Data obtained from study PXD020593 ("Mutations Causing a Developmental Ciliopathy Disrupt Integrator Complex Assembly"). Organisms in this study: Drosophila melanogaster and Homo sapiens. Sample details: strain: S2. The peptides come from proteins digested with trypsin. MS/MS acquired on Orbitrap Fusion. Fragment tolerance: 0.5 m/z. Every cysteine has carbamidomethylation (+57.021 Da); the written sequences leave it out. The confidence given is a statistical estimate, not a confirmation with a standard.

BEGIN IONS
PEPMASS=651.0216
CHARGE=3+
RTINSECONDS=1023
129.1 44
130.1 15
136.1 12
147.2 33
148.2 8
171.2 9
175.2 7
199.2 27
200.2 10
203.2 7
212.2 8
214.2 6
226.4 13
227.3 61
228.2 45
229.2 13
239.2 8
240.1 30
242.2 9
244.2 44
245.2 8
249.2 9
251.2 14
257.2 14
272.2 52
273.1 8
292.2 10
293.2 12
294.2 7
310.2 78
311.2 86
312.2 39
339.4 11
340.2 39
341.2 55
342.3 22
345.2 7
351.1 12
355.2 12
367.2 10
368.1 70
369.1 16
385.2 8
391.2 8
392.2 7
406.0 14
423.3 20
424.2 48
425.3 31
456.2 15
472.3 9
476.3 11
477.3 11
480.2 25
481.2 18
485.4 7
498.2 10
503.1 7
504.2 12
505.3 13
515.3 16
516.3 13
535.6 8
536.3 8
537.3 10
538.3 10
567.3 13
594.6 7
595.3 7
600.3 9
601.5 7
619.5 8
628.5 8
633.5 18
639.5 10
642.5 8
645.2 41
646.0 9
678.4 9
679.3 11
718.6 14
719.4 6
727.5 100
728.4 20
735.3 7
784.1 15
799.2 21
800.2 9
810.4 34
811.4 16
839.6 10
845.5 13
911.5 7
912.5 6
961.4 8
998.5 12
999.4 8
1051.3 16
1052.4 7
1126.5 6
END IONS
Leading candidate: QQQLPTEQSTPIKVEPK (prob. 0.99)
Modified residues: none
Calculated monoisotopic mass: 1950.0422 Da
Bond coverage: 12 of 16
Precursor neutral mass: 1950.043 Da
Annotated peaks:
mz,ion
129.1,y1-H2O or b2^2
147.2,y1
239.2,b2-H2O
240.1,b2-NH3
244.2,y2
257.2,b2
355.2,y3-H2O
367.2,b3-H2O
368.1,b3-NH3
369.1,b3-NH3 M+1
385.2,b3
406.0,y7^2
456.2,y8^2
472.3,y4
485.4,y13^3
498.2,b4
595.3,b5
600.3,y5
628.5,y11^2
645.2,precursor-H2O^3
679.3,y12^2 or b6-NH3
727.5,y13^2
784.1,y14^2
810.4,y7
811.4,y7 M+1
911.5,y8
998.5,y9
999.4,y9 M+1